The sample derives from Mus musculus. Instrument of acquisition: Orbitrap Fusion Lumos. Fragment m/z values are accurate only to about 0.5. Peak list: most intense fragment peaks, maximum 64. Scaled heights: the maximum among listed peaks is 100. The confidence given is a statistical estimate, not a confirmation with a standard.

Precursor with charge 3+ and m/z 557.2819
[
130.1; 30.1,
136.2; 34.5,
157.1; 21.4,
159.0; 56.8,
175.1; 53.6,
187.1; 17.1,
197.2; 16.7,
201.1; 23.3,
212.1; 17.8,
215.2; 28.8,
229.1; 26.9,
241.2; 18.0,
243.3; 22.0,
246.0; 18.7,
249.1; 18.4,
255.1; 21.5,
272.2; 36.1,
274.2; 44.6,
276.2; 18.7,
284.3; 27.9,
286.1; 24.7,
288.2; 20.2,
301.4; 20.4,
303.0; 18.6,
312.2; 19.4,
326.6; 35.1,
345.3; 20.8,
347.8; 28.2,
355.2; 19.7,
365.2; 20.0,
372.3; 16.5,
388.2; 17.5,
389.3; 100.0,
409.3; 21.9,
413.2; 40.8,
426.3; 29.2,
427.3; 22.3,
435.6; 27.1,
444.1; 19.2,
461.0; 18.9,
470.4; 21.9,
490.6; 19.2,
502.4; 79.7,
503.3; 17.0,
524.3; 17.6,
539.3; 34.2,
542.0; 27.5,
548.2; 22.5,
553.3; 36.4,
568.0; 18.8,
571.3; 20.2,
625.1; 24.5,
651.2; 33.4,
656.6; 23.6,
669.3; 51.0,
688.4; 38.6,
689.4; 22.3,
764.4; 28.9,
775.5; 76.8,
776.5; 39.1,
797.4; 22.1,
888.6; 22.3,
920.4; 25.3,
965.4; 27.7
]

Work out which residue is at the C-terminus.
Arginine, symbol R.

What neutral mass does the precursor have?
1668.824 Da. Working: subtract the proton mass 1.00728 from the m/z, then multiply by 3.

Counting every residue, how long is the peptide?
It contains 13 residues.

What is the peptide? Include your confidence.
RES(ph)DTLLSWILTR (confidence 98%)

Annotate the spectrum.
[(157.1, "y1-18"), (159.0, "Imm-W"), (175.1, "y1"), (276.2, "y2"), (286.1, "b2 or b5-98^2+"), (355.2, "b3-98"), (372.3, "y3-17"), (388.2, "y6^2+"), (389.3, "y3"), (502.4, "y4"), (503.3, "y4 isotope"), (571.3, "b5-98"), (651.2, "b5-18"), (669.3, "b5"), (688.4, "y5"), (689.4, "y5 isotope"), (775.5, "y6"), (776.5, "y6 isotope"), (888.6, "y7")]